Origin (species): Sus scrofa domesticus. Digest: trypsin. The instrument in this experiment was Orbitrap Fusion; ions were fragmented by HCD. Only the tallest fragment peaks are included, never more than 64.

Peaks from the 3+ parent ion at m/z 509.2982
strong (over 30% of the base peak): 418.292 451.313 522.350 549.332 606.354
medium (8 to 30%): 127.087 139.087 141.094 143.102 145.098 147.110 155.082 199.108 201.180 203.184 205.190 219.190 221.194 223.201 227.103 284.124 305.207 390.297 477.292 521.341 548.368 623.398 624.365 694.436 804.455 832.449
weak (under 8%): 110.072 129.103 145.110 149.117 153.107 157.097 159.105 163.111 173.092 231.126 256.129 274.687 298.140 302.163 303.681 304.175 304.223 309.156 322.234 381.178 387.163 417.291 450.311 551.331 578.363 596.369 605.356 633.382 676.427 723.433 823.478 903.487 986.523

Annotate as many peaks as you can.
451.313 (y_1 +K[iTRAQ8plex]); 522.350 (y_2 +A); 623.398 (y_3 +T); 694.436 (y_4 +A); 823.478 (y_5 +E); 418.292 (b_1 +[iTRAQ8plex]-L); 549.332 (b_2 +M); 606.354 (b_3 +G); 832.449 (b_5 +PE); 903.487 (b_6 +A); 676.427 (y_4-H2O); 986.523 (b_7-H2O); 390.297 (a_1); 521.341 (a_2); 578.363 (a_3); 804.455 (a_5); 127.087 (int(GP-CO)); 155.082 (int(GP)); 173.092 (int(AT)); 199.108 (int(PE-CO)); 227.103 (int(PE)); 284.124 (int(GPE)); 298.140 (int(PEA))

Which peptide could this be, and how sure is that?
[iTRAQ8plex]-LMGPEATAK[iTRAQ8plex]
Match probability: 99%

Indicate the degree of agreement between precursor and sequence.
The error is -4.4 ppm relative to the theoretical m/z of 509.3005.

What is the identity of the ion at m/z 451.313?
That peak, m/z 451.313, is y_1: the last residue (K), charge 1+.

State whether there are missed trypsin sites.
Zero missed sites.